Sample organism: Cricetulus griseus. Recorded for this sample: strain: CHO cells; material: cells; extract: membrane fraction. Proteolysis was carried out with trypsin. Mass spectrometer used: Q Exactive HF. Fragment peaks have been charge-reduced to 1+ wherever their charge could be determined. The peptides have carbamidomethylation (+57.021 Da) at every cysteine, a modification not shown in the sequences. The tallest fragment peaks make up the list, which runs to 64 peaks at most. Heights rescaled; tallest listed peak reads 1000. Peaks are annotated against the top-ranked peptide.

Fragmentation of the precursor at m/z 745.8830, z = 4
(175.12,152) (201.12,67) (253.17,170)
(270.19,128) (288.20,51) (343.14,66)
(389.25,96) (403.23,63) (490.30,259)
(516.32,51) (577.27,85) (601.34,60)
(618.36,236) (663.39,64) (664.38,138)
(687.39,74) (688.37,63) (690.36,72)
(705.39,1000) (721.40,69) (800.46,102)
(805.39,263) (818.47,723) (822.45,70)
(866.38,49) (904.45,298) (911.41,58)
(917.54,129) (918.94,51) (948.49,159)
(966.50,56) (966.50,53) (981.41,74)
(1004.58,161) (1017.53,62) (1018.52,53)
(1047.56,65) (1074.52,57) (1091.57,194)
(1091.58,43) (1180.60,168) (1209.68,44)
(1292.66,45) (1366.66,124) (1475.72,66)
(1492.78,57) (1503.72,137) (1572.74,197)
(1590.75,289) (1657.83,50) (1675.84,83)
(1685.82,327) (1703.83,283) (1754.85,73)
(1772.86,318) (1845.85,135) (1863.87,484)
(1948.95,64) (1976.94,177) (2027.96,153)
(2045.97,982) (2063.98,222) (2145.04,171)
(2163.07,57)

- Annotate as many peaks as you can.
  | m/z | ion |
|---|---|
| 175.12 | y1 |
| 288.20 | y2 |
| 389.25 | y3 |
| 490.30 | y4 |
| 618.36 | y5 |
| 705.39 | y6 |
| 818.47 | y7 |
| 917.54 | y8 |
| 1004.58 | y9 |
| 904.45 | y26+++ |
| 270.19 | b2 |
| 664.38 | b6 |
| 721.40 | b7 |
| 822.45 | b8 |
| 966.50 | b10 |
| 1180.60 | b12 |
| 1366.66 | b14 |
| 1503.72 | b15 |
| 1590.75 | b16 |
| 1703.83 | b17 |
| 1863.87 | b18 |
| 1976.94 | b19 |
| 2063.98 | b20 |
| 2163.07 | b21 |
| 601.34 | y5-NH3 |
| 687.39 | y6-H2O |
| 800.46 | y7-H2O |
| 253.17 | b2-NH3 |
| 948.49 | b10-H2O |
| 1047.56 | b11-H2O |
| 1572.74 | b16-H2O |
| 1685.82 | b17-H2O |
| 1845.85 | b18-H2O |
| 2045.97 | b20-H2O |
| 2145.04 | b21-H2O |
| 1475.72 | a15 |
| 1675.84 | a17 |
| 1948.95 | a19 |
| 201.12 | internal SL |

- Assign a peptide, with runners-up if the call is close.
  IRPPAEGTGSVDGEHSLCLSVLSQTTLR
Match confidence: confident, 99%

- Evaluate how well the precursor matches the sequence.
  The theoretical m/z is 745.8844, which gives an error of -1.8 ppm.

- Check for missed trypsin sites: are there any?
  Zero.

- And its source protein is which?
  Kinesin-like protein KIF15 (H671_4g13212, A0A061I2E3), residues 87 to 114 (shared; other genes: 2).